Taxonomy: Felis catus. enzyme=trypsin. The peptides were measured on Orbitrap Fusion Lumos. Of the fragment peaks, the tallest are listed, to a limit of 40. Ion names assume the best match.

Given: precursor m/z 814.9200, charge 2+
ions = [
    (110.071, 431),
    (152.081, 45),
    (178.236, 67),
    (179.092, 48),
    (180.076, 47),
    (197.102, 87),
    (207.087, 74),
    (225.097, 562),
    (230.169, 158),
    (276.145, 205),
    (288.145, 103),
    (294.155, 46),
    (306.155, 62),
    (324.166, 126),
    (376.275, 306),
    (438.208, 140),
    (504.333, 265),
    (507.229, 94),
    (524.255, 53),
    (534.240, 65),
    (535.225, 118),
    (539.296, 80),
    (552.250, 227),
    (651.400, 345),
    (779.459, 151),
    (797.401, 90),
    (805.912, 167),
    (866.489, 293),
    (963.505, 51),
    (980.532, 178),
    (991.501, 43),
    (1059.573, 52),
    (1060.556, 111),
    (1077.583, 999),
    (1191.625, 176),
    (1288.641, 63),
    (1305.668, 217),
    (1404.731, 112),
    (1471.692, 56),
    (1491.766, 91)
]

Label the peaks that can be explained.
110.071 -> immonium H, 197.102 -> a(2), 207.087 -> b(2)-H2O, 225.097 -> b(2), 230.169 -> tag ion, 306.155 -> b(3)-H2O, 324.166 -> b(3), 376.275 -> y(1), 438.208 -> b(4), 504.333 -> y(2), 524.255 -> a(5), 534.240 -> b(5)-H2O, 535.225 -> b(5)-NH3, 539.296 -> y(7)(2+), 552.250 -> b(5), 651.400 -> y(3), 779.459 -> y(4), 805.912 -> prec-H2O(2+), 866.489 -> y(5), 963.505 -> y(6)-NH3, 980.532 -> y(6), 1059.573 -> y(7)-H2O, 1060.556 -> y(7)-NH3, 1077.583 -> y(7), 1191.625 -> y(8), 1288.641 -> y(9)-NH3, 1305.668 -> y(9), 1404.731 -> y(10), 1491.766 -> y(11)

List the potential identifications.
HSVNNPNSQFQK(tmt)
P(correct): 99%